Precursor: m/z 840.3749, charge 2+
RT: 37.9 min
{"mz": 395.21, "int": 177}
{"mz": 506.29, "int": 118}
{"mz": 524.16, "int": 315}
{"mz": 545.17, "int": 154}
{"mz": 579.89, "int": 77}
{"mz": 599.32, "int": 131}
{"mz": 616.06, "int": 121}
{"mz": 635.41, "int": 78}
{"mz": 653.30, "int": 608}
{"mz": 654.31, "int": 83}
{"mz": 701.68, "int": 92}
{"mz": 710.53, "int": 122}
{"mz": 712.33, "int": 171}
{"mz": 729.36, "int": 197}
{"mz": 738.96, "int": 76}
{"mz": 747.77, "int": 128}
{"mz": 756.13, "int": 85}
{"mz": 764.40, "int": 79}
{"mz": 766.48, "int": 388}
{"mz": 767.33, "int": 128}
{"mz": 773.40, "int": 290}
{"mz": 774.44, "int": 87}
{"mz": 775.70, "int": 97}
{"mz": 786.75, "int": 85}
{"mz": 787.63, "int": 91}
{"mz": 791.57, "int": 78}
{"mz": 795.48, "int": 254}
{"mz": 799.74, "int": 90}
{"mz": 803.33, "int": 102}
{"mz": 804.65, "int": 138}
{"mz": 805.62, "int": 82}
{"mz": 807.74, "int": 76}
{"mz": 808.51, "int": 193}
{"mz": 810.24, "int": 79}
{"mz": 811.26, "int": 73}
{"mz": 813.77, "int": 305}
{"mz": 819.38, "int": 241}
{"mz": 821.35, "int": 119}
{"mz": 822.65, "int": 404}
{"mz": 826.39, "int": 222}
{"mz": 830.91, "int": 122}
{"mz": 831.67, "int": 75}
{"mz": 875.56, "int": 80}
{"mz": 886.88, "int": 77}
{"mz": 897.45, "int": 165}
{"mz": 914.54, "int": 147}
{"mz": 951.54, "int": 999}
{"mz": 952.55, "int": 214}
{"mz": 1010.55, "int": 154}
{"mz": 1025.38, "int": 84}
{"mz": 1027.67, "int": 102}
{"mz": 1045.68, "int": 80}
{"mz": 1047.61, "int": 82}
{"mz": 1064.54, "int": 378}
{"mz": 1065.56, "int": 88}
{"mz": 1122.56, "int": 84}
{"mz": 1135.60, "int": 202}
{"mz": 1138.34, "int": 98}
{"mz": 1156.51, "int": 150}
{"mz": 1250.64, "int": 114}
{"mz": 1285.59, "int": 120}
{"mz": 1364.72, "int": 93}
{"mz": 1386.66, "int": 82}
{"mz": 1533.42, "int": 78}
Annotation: y3 = 395.21, y4-H2O = 506.29, y4 = 524.16, b5 = 545.17, b6-NH3 = 599.32, y5-H2O = 635.41, y5 = 653.30, y5 isotope = 654.31, b7-NH3 = 712.33, b7 = 729.36, y6 = 766.48, y6 isotope = 767.33, y7-H2O = 819.38, b8-NH3 = 826.39, b9-NH3 = 897.45, b9 = 914.54, y8 = 951.54, y8 isotope = 952.55, b10-NH3 = 1010.55, y9 = 1064.54, y9 isotope = 1065.56, y10 = 1135.60, b11 = 1156.51, y11 = 1250.64, b12 = 1285.59, y12 = 1364.72, b13 = 1386.66
Assignment: ADENDALNALEETM[+15.9949]K (confidence 0.99)
Mods: oxidation on M14
Molecular formula: C67H110N18O30S
Error: -0.2 ppm
Matched intensity: 57%
Protein match: Phosphocarrier protein HPr (ptsH, P08877)
Position in protein: 68-82
Taxon: Bacillus subtilis
Observed mass: 1678.735 Da
Residues whose order the peaks leave open: A1-E3, N8-A9, M14-K15

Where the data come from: Source organism: Bacillus subtilis subsp. subtilis str. 168. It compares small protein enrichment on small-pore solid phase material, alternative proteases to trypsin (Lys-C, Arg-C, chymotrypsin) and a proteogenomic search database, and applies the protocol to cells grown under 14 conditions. Sample conditions: strain: 168 trp+; material: cells (intracellular proteins); extract: Lys-C digest; method: LTQ Orbitrap Elite, CID. Peptides were produced with trypsin as the protease. The data were collected using CID fragmentation. Expect fragment mass errors of up to 0.5 m/z.